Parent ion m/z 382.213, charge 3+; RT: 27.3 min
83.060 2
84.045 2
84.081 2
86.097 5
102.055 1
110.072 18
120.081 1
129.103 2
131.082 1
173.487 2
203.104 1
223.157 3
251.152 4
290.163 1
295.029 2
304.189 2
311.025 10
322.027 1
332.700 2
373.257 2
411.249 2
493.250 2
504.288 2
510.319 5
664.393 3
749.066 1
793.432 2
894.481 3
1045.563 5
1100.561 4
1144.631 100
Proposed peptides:
* HLTEGPHRVV (confident)
Elemental formula: C50H81N17O14
Theoretical neutral mass: 1143.6149 Da
Explained intensity: 80%
Bond coverage: 7 of 9
Taxon: Homo sapiens
Order taken from the database: R8-V10
Peak annotations: 373.26 (y3) | 510.32 (y4) | 304.19 (y5++) | 664.39 (y6) | 332.70 (y6++) | 793.43 (y7) | 894.48 (y8) | 504.29 (y9++) | 251.15 (b2) | 223.16 (a2) | 1144.63 (precursor) | 84.05 (imm. E-H2O) | 86.10 (imm. L/I) | 102.06 (imm. E) | 110.07 (imm. H)

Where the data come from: The biological material was derived from Homo sapiens. Recorded for this sample: run type: fraction series; strain: SK-N-MC expressing HLA-A*02:01; material: cells; health: Ewing sarcoma; treatment: untreated; extract: HLA class I peptides (bb7.2 immunoprecipitation); fraction: 2. Prep note: protease digestion skipped. The mass spectrometer used for acquisition was Orbitrap Fusion.